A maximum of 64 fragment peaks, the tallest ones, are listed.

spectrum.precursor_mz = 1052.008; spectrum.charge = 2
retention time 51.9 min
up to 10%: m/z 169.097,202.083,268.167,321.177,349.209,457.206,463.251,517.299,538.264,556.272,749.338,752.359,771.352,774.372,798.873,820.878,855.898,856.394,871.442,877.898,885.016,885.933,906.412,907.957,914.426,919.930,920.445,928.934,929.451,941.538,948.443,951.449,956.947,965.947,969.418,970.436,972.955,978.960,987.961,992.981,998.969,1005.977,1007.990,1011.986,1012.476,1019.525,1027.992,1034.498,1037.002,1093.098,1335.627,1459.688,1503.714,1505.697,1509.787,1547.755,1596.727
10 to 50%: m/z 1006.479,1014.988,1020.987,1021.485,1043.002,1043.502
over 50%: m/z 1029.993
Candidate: NSSPAVPAPTPEGVQAVNTTK + a potassium ion in place of a proton (+37.956 Da) (site open)
How sure: weak
Fragment ions:
- b2, 202.083
- y3, 349.209
- b5, 457.206
- y4, 463.251
- b6-H2O, 538.264
- b6, 556.272
- y15++, 774.372
- y18++, 907.957
- b11, 1019.525
- p-H2O++, 1043.002
- p-NH3++, 1043.502
- y15, 1547.755

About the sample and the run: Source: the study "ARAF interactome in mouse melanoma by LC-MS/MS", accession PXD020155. This one is from Mus musculus. Experimental condition: strain: NRAS-mutated mouse melanoma cells; material: cultured melanoma cells; medium: HAM F-12 with 10% fetal bovine serum; extract: anti-ARAF immunoprecipitation, on-bead tryptic digest. Peptides were generated by digestion with trypsin. Which instrument and fragmentation? Q Exactive HF-X and HCD.